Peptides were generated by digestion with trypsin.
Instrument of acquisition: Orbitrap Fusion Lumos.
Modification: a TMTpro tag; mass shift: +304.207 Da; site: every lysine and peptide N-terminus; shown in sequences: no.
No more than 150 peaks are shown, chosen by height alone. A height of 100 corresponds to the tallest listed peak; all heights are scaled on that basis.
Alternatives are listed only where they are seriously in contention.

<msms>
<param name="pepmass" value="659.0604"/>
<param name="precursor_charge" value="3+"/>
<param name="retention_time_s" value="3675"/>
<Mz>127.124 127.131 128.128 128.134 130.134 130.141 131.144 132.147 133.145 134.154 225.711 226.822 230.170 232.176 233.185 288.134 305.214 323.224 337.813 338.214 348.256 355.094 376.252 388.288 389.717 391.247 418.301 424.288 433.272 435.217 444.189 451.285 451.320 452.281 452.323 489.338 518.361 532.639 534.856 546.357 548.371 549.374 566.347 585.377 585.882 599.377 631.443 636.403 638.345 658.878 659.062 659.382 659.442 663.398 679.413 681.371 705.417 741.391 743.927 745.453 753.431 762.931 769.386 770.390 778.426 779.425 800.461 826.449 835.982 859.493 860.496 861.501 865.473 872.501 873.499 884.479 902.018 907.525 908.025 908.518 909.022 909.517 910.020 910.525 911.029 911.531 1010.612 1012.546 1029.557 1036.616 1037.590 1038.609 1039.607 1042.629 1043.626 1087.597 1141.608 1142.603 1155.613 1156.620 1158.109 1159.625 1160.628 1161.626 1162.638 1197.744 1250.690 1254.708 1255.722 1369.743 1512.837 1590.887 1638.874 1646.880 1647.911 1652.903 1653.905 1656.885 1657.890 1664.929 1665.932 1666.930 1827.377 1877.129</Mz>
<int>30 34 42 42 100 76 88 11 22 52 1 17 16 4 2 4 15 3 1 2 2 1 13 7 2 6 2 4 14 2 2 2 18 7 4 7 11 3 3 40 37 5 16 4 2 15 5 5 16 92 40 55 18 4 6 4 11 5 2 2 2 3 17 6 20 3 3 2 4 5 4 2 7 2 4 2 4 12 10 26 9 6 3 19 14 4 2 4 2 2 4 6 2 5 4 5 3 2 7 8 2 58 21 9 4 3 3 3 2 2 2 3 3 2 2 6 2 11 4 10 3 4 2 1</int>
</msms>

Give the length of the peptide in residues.
Its length is 9 residues.

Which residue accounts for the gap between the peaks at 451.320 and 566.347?
It works out to 115.027, which fits aspartate (D) (residue mass 115.027).

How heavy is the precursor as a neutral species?
The calculation (m/z − 1.00728) × 3 returns 1974.159 Da.

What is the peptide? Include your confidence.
{"ALFKEPN(deam)DK": "secure"}

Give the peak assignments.
tag reporter = 127.124, tag reporter = 127.131, tag reporter = 128.128, tag reporter = 128.134, tag reporter = 130.134, tag reporter = 130.141, tag reporter = 131.144, tag reporter = 132.147, tag reporter = 133.145, tag reporter = 134.154, whole tag = 305.214, a1 = 348.256, b1 = 376.252, y4^2+ = 389.717, y1 = 451.320, y1 iso1 = 452.323, b2 = 489.338, b4^2+ = 534.856, y2 = 566.347, b5^2+ = 599.377, b3 = 636.403, precursor^3+ = 659.062, y3 = 681.371, b7^2+ = 705.417, y7^2+ = 743.927, b8^2+ = 762.931, y4 = 778.426, y4 iso1 = 779.425, y8^2+ = 800.461, b5 = 1197.744